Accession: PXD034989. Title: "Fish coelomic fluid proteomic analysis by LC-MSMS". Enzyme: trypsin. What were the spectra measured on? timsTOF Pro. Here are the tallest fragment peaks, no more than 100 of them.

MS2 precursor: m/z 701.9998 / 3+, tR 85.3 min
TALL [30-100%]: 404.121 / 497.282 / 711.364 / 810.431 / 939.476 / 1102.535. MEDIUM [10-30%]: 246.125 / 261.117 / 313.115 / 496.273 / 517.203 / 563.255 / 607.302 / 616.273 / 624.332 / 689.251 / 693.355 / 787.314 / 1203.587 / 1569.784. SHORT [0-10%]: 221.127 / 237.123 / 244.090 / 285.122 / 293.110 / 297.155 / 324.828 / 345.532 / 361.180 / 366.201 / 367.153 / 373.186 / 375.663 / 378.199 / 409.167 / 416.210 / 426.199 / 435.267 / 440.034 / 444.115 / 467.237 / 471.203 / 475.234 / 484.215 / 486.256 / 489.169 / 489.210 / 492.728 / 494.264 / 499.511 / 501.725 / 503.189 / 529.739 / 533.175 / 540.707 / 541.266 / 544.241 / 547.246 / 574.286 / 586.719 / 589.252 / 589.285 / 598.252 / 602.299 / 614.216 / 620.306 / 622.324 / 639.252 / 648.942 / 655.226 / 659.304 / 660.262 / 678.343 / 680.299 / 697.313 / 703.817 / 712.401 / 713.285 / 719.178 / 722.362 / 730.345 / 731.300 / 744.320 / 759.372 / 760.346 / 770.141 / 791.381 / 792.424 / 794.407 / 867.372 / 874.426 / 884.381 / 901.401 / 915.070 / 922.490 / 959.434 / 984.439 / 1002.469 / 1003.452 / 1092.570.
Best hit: DQC[Carbamidomethyl]IVDGLTYEVSQTFTK
Posterior probability: 99%
Modifications: carbamidomethylation on C3 | Monoisotopic mass: 2102.9830 Da | Matched intensity: 56% | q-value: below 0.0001 | Observed mass: 2102.978 Da
Fragment matches: 711.364 [y6] | 810.431 [y7] | 939.476 [y8] | 404.121 [b3] | 1102.535 [y9] | 624.332 [y5] | 517.203 [b4] | 1203.587 [y10] | 616.273 [b5] | 496.273 [y4] | 693.355 [y6-H2O] | 607.302 [y5-NH3] | 1569.784 [y14-H2O] | 293.110 [int YE] | 984.439 [b9-H2O] | 901.401 [b8] | 713.285 [b6-H2O] | 602.299 [y10++] | 792.424 [y7-H2O] | 244.090 [b2] | 416.210 [int VSQT] | 489.210 [a4] | 373.186 [int C[Carbamidomethyl]IV] | 731.300 [b6] | 884.381 [b8-NH3] | 678.343 [y12-H2O++] | 378.199 [y3-NH3]